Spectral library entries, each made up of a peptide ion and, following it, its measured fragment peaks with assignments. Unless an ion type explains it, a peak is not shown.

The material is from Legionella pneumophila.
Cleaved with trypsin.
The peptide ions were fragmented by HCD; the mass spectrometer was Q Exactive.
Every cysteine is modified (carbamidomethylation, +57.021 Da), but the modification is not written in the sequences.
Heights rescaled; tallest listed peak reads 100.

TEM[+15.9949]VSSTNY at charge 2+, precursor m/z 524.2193
136.08(100.0) [imm. Y], 182.08(58.3) [y1], 203.10(11.6) [a2], 231.10(15.3) [b2], 279.10(16.1) [y2-NH3], 296.12(14.2) [y2], 334.14(13.9) [int(M[+15.9949]VS)], 378.13(33.6) [b3]
477.20(18.3) [b4], 564.23(15.6) [b5]
Assignment confidence: 99%